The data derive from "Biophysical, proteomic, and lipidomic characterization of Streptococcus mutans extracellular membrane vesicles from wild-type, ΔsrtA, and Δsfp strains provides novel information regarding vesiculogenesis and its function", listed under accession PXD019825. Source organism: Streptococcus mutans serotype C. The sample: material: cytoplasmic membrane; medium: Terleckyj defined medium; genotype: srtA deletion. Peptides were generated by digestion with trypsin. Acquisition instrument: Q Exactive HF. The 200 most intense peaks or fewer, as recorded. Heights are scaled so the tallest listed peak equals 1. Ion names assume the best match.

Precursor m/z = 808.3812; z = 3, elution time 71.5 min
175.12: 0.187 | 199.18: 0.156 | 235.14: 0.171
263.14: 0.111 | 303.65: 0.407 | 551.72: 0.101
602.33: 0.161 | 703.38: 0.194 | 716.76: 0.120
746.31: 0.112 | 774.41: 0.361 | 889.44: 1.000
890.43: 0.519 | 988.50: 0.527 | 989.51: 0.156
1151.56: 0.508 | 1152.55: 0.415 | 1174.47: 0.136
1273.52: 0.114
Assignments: 175.12 (y1); 602.33 (y5); 703.38 (y6); 774.41 (y7); 889.44 (y8); 988.50 (y9); 1151.56 (y10); 746.31 (b8); 235.14 (int. VY-CO); 263.14 (int. VY); 890.43 (y8 iso1); 989.51 (y9 iso1)
Peptide call: SGNPSM(+15.99)GVGAGNGAVYVDATANLER (0.90)
Modified residues: oxidation on M6 | Elemental formula: C99H159N31O38S | Precursor mass error: +1.4 ppm | Share of listed intensity explained: 73% | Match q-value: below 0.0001 | Protein: Aldehyde-alcohol dehydrogenase (adhE, A0AAX1K2M4) | Location: 216-240